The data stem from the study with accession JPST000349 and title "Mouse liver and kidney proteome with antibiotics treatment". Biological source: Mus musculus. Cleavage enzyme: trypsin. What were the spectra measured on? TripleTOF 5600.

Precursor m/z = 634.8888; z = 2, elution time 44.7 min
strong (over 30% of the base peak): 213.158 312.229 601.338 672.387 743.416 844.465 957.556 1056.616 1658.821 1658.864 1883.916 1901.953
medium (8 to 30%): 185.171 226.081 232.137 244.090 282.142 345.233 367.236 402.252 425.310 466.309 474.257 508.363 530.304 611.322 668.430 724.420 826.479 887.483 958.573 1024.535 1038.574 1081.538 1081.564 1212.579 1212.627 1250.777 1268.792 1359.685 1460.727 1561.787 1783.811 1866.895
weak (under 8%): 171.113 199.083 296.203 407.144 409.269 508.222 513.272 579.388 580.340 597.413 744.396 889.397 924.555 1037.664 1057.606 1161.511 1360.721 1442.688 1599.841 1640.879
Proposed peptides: {"VIVLTAAAQGIGR": "secure"}
PTMs: none
Chemical formula: C56H101N17O16
Calculated mass: 1267.7612 Da
Precursor mass error: +1.4 ppm
Cleavages seen: 10 of 12
Protein: Dehydrogenase/reductase SDR family member 6 (Bdh2, Q8JZV9)
Species: Mus musculus
Observed mass: 1267.763 Da
Order not shown by the fragments: V1-I2, G12-R13
Ions assigned: [(171.113, "int. GI"), (213.158, "b2"), (232.137, "y2"), (312.229, "b3"), (402.252, "y4"), (425.310, "b4"), (513.272, "y5-NH3"), (530.304, "y5"), (579.388, "b6-H2O"), (601.338, "y6"), (668.430, "b7"), (672.387, "y7"), (743.416, "y8"), (844.465, "y9"), (924.555, "b10"), (957.556, "y10"), (1056.616, "y11")]